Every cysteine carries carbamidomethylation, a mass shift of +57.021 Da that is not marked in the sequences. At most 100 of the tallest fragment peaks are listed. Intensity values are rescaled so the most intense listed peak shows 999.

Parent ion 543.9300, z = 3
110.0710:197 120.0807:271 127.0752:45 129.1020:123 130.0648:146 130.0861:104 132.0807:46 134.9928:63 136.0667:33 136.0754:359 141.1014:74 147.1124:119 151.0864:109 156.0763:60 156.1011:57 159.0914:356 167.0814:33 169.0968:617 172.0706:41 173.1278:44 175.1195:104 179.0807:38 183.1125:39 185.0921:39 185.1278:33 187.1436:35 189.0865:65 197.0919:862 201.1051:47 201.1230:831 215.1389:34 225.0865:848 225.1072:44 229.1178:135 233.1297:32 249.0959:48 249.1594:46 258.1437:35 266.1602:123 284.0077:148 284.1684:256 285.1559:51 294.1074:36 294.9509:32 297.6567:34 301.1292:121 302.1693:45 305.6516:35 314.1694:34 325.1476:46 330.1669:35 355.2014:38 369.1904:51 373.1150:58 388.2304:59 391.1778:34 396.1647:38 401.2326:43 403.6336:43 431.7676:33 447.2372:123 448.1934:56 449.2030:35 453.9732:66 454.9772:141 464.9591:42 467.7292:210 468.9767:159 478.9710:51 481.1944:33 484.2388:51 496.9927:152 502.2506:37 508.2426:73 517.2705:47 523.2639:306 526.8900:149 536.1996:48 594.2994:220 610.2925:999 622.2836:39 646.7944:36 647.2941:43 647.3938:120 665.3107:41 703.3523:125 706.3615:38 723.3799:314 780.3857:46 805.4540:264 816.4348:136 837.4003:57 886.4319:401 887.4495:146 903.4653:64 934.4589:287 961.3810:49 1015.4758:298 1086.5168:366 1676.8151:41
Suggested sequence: [+42.0106]-EASTIAEYISGYQR 0.99
Monoisotopic mass: 1628.7682 Da
Mass error: -0.0 ppm
Protein: Regenerating islet-derived protein 4 (REG4, Q9BYZ8)
Position in protein: 75-88
Observed mass: 1628.768 Da
Order not shown by the fragments: E1-I5, G11-Q13
Interpreted peaks: 136.0754: imm. Y | 175.1195: y1 | 225.0865: b2-H2O | 225.1072: y3-NH3^2 | 258.1437: int(ISG) | 302.1693: int(STI) | 305.6516: y5^2 | 314.1694: int(IAE) | 508.2426: y8^2 | 523.2639: y4 | 610.2925: y5 | 706.3615: y6-NH3 | 723.3799: y6 | 886.4319: y7 | 1015.4758: y8 | 1086.5168: y9

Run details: The sample was prepared from Homo sapiens. The protease here was trypsin. Fragmentation used: HCD.